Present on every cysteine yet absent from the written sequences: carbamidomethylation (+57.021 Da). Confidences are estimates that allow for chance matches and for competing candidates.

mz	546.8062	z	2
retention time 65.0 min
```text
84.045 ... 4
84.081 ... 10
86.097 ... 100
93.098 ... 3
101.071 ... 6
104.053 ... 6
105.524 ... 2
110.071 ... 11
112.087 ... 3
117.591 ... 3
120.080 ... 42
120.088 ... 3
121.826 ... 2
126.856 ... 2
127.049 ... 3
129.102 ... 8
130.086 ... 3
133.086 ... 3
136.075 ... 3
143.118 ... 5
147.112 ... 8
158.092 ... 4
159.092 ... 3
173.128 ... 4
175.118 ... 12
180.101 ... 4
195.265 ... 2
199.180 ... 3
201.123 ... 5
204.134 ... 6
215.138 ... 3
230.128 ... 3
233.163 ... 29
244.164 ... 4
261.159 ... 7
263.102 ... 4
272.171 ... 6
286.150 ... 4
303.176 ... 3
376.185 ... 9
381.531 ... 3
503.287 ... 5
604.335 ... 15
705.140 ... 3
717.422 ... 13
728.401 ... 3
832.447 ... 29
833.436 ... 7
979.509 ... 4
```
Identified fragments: imm Q-NH3 (84.05); imm L/I (86.10); imm Q (101.07); imm R-NH3 (112.09); imm F (120.08); y1-NH3+ (158.09); int(SI-CO) (173.13); y1+ (175.12); int(SI) (201.12); int(LT) (215.14); a2+ (233.16); b2+ (261.16); int(FD) (263.10); y2-NH3+ (286.15); y2+ (303.18); b3+ (376.19); y4+ (503.29); y5+ (604.34); y6+ (717.42); y7+ (832.45); y8+ (979.51)
Proposed peptide: LFDLTSIQR [99%]
Modified residues: none; Formula: C49H81N13O15; Error: +0.3 ppm; Intensity explained: 72%; Cleavages seen: 7 of 8; From protein: Putative Phosphotransferase (NITMOv2_3741, A0A0K2GHM3); Location: 303-311; Taxon: Nitrospira moscoviensis; Neutral mass: 1091.598 Da; Stretches of unproven order: S6-I7

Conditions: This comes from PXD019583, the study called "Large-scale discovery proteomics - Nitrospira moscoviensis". The sample derives from Nitrospira moscoviensis. Experimental condition: run type: fraction series; strain: M-1; genome: NZ_CP011801.1; material: cells; medium: NOB mineral salts medium with nitrite; setting: membrane bioreactor, steady state; extract: soluble protein fraction, high pH reversed-phase fractionated; fraction: high pH fraction 8. The digesting enzyme was trypsin. Instrument = Q Exactive.